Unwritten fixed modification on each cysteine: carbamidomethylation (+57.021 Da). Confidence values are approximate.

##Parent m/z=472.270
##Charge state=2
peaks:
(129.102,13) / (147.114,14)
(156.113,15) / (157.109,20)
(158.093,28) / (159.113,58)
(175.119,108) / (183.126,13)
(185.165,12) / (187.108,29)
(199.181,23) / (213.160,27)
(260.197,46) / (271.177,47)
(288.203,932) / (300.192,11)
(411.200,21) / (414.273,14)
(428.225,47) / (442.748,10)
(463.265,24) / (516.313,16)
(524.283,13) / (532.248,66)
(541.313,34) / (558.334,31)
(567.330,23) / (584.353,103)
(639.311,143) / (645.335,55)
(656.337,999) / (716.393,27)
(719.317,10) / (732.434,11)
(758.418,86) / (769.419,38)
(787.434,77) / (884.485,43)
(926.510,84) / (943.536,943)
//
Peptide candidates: {"RAAELDLR": "very high"}
Modified residues: none
Formula: C39H70N14O13
Calculated mass: 942.5247 Da
Explained intensity: 82%
Bonds covered: 6 of 7
Protein: SAFB-like transcription modulator isoform X1 (LOC113499331, A0A7E5W4M2)
Protein positions: 465-472
Protein's organism: Trichoplusia ni
Explained peaks:
ion	m/z
y1	175.119
y2	288.203
y4	516.313
y6	716.393
y7	787.434
b4	428.225
b5	541.313
b6	656.337
b7	769.419
y1-H2O	157.109
y1-NH3	158.093
y2-NH3	271.177
b4-NH3	411.200
b5-NH3	524.283
b6-NH3	639.311
prec-H2O++	463.265
prec	943.536

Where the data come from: The study covers Spodoptera frugiperda and Trichoplusia ni. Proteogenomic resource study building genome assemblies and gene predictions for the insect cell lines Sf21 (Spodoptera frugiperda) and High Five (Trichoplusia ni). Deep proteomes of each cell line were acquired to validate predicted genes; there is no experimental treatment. Conditions of this sample: strain: High Five; material: cells; extract: tryptic peptides, high pH reversed-phase prefractionated; method: MaxQuant Andromeda peak list, HCD FTMS. enzyme=trypsin. Processing: isotope clusters collapsed and converted to charge 1; other peaks left as measured.